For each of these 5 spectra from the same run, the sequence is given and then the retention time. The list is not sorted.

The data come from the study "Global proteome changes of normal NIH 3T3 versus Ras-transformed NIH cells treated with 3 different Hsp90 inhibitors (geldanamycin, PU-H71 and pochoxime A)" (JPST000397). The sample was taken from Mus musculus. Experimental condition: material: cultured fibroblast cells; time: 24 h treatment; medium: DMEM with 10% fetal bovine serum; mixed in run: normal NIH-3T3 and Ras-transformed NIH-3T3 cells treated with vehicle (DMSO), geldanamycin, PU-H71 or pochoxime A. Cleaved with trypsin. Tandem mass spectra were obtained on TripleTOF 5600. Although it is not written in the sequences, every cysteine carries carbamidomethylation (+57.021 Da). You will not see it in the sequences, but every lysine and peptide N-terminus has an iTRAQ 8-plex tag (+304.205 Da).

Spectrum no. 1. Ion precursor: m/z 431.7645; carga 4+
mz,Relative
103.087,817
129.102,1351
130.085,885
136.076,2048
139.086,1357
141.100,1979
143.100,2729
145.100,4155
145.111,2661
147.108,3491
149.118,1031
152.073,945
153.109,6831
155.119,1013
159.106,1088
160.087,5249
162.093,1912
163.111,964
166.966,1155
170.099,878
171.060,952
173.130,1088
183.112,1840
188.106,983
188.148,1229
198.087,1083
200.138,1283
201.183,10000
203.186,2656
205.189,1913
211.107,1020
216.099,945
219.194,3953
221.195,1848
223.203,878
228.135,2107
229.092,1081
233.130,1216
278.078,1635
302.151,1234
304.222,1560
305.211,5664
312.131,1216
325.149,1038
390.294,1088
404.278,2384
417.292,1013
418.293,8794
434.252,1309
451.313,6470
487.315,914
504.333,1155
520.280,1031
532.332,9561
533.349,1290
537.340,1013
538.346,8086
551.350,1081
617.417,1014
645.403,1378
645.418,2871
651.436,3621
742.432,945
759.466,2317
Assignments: 451.313 [y1 +K] | 538.346 [y2 +S] | 651.436 [y3 +L] | 418.293 [b1 +L] | 532.332 [b2 +N] | 645.418 [b3 +L] | 759.466 [b4 +N] | 742.432 [b4-NH3] | 390.294 [a1] | 504.333 [a2] | 617.417 [a3] | 305.211 [cleaved tag]
Best hit: LNLNNTVLSK - confident
RT: 32.1 min

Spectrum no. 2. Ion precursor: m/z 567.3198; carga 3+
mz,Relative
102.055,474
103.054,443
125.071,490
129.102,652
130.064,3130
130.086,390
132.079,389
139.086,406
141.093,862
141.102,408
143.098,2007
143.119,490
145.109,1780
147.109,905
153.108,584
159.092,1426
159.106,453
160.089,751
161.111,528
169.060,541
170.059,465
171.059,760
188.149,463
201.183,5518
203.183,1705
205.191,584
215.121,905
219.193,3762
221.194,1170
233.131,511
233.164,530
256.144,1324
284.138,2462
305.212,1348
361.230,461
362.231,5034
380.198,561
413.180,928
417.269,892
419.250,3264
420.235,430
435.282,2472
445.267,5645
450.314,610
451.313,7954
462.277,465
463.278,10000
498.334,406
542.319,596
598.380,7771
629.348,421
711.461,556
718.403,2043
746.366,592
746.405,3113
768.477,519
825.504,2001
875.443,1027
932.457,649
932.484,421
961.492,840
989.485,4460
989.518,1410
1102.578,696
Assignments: 451.313 [y1 +K] | 598.380 [y2 +F] | 711.461 [y3 +L] | 768.477 [y4 +G] | 825.504 [y5 +G] | 362.231 [b1 +G] | 463.278 [b2 +T] | 746.405 [b4 +PW] | 875.443 [b5 +E] | 932.457 [b6 +G] | 989.485 [b7 +G] | 1102.578 [b8 +L] | 445.267 [b2-H2O] | 542.319 [b3-H2O] | 435.282 [a2] | 961.492 [a7] | 256.144 [internal PW-CO] | 284.138 [internal PW] | 413.180 [internal PWE] | 102.055 [imm. E] | 159.092 [imm. W]
Best hit: GTPWEGGLFK - confident
RT: 36.2 min

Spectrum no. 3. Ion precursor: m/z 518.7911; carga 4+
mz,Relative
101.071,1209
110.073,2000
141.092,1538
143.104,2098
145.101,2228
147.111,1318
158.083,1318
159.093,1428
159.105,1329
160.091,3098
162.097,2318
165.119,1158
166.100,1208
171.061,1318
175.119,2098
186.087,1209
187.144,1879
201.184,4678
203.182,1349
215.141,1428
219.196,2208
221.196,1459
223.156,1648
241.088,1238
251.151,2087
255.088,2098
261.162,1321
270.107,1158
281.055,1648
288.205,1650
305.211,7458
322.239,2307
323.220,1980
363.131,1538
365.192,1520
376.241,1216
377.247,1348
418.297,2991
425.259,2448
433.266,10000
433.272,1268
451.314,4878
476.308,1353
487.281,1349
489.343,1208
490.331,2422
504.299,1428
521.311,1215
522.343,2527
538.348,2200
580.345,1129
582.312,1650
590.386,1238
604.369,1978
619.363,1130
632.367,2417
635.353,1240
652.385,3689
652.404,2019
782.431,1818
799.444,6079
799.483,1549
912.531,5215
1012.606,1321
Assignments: 175.119 [y1 +R] | 288.205 [y2 +L] | 425.259 [y3 +H] | 538.348 [y4 +I] | 652.385 [y5 +N] | 799.444 [y6 +F] | 912.531 [y7 +L] | 433.272 [b1 +Q] | 504.299 [b2 +A] | 632.367 [b3 +Q] | 521.311 [y4-NH3] | 261.162 [y4-NH3++] | 635.353 [y5-NH3] | 782.431 [y6-NH3] | 487.281 [b2-NH3] | 476.308 [a2] | 604.369 [a3] | 365.192 [internal NIH] | 101.071 [imm. Q] | 110.073 [imm. H] | 305.211 [cleaved tag]
Best hit: QAQENATLLFNIHLR - confident
RT: 40.0 min

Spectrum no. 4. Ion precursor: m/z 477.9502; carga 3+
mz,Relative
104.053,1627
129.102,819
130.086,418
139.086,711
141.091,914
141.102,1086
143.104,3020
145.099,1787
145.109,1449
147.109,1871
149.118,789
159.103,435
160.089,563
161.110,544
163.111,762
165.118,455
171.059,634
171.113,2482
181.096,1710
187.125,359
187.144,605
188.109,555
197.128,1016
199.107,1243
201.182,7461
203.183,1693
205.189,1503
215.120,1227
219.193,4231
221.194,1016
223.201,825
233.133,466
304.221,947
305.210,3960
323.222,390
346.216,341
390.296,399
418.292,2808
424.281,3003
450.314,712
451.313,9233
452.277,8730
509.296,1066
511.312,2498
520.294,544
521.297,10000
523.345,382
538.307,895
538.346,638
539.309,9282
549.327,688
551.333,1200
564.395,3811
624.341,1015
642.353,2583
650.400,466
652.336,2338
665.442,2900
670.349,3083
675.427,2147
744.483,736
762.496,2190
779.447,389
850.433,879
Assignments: 451.313 [y1 +K] | 564.395 [y2 +L] | 665.442 [y3 +T] | 762.496 [y4 +P] | 452.277 [b1 +F] | 539.309 [b2 +S] | 670.349 [b3 +M] | 744.483 [y4-H2O] | 521.297 [b2-H2O] | 652.336 [b3-H2O] | 850.433 [b5-H2O] | 424.281 [a1] | 511.312 [a2] | 642.353 [a3] | 171.113 [internal PT-CO] | 181.096 [internal PT-H2O] | 199.107 [internal PT] | 104.053 [imm. M] | 305.210 [cleaved tag]
Best hit: FSMPTLK - confident
RT: 34.1 min

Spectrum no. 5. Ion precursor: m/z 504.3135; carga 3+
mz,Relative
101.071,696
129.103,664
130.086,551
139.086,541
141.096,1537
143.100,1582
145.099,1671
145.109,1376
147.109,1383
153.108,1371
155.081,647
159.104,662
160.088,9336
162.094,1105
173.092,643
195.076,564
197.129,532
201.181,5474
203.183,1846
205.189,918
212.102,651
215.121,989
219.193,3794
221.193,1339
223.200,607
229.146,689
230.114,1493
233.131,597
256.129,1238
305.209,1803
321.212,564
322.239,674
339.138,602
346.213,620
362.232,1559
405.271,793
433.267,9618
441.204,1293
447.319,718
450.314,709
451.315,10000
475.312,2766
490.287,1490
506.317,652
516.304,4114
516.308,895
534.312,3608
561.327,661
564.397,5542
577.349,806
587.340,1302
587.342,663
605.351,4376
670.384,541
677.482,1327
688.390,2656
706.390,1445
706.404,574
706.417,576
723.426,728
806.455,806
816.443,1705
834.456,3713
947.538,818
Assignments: 451.315 [y1 +K] | 564.397 [y2 +L] | 677.482 [y3 +L] | 433.267 [b1 +Q] | 534.312 [b2 +T] | 605.351 [b3 +A] | 706.404 [b4 +T] | 834.456 [b5 +Q] | 947.538 [b6 +L] | 516.308 [b2-H2O] | 587.342 [b3-H2O] | 688.390 [b4-H2O] | 816.443 [b5-H2O] | 405.271 [a1] | 506.317 [a2] | 155.081 [internal TA-H2O] | 173.092 [internal TA] | 101.071 [imm. Q] | 305.209 [cleaved tag]
Best hit: QTATQLLK - confident
RT: 22.4 min